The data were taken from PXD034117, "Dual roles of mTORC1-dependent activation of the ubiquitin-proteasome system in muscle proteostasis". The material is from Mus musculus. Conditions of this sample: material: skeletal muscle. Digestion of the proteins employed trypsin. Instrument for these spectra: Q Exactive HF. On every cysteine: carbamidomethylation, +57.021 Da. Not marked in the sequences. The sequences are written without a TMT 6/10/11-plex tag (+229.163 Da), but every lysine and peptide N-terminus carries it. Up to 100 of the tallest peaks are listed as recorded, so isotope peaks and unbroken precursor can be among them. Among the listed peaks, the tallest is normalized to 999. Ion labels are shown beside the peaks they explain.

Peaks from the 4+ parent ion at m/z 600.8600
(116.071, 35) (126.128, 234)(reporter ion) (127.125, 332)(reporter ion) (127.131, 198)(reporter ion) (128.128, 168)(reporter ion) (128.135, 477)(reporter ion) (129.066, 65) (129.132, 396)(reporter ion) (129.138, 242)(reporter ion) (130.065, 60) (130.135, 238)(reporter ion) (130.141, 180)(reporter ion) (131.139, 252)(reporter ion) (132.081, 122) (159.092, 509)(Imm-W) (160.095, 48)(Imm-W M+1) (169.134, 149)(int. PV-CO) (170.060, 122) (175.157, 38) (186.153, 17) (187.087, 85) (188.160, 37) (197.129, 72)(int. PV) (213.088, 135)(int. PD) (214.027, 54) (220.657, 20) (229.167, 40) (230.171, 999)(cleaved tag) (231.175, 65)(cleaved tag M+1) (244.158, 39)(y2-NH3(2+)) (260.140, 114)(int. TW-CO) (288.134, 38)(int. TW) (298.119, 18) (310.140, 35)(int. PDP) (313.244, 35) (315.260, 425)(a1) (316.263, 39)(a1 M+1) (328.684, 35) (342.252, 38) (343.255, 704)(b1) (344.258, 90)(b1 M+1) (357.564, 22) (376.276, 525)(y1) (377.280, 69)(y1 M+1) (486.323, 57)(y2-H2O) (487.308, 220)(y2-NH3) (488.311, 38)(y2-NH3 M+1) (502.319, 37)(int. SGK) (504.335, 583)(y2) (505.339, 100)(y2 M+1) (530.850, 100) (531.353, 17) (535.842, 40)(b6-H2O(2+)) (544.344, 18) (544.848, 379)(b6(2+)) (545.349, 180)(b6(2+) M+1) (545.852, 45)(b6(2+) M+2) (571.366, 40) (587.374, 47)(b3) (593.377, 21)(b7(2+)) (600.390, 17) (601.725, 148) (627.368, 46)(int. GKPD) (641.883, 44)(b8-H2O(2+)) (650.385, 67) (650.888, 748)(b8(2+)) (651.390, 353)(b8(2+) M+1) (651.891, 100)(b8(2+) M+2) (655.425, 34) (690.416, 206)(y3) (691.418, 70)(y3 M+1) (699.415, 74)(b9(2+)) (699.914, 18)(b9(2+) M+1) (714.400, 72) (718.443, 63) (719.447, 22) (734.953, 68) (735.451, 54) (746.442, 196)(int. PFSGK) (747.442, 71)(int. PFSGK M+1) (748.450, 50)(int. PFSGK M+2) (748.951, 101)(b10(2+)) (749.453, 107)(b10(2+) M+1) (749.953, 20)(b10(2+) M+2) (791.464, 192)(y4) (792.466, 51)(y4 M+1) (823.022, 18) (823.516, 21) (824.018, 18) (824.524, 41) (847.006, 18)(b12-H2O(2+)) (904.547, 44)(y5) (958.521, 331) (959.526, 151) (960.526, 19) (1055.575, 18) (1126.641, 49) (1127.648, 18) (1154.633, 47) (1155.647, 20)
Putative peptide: IPFSGKPDPVITWQK - 90%
Modifications: only the fixed ones | Chemical formula: C106[13C]12H185N22[15N]3O27 | Calculated monoisotopic mass: 2399.4185 Da | Bond coverage: 11 of 14 | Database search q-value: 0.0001 | Species: Mus musculus